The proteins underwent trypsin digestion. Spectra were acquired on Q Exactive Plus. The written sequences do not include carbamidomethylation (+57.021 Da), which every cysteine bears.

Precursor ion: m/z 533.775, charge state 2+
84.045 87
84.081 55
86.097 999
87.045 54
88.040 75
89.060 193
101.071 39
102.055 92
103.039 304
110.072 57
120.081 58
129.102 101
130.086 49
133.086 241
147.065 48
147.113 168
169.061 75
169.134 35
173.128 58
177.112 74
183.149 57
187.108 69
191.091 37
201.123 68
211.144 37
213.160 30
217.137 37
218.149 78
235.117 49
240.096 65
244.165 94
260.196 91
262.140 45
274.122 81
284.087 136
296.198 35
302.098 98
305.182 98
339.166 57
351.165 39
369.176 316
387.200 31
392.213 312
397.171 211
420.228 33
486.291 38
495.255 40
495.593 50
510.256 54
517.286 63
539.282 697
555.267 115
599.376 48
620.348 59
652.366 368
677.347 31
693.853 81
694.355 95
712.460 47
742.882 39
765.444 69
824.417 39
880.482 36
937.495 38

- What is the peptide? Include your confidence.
  EGDLLFSSAK, very strong, 99%

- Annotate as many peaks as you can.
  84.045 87 immonium E-H2O
84.081 55 immonium K-NH3
86.097 999 immonium L/I
87.045 54 none
88.040 75 immonium D
89.060 193 none
101.071 39 none
102.055 92 a1
103.039 304 none
110.072 57 none
120.081 58 immonium F
129.102 101 y1-H2O
130.086 49 y1-NH3
133.086 241 none
147.065 48 none
147.113 168 y1
169.061 75 b2-H2O
169.134 35 none
173.128 58 none
177.112 74 none
183.149 57 none
187.108 69 none
191.091 37 none
201.123 68 y2-NH3
211.144 37 none
213.160 30 none
217.137 37 none
218.149 78 y2
235.117 49 none
240.096 65 none
244.165 94 none
260.196 91 none
262.140 45 none
274.122 81 none
284.087 136 b3-H2O
296.198 35 none
302.098 98 b3
305.182 98 y3
339.166 57 none
351.165 39 none
369.176 316 none
387.200 31 none
392.213 312 y4
397.171 211 b4-H2O
420.228 33 none
486.291 38 none
495.255 40 none
495.593 50 none
510.256 54 b5-H2O
517.286 63 none
539.282 697 y5
555.267 115 none
599.376 48 none
620.348 59 none
652.366 368 y6
677.347 31 none
693.853 81 none
694.355 95 none
712.460 47 none
742.882 39 none
765.444 69 y7
824.417 39 none
880.482 36 y8
937.495 38 y9

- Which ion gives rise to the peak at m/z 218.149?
  The peak at m/z 218.149 is assigned to y2, which represents the last 2 residues (AK), charge 1+.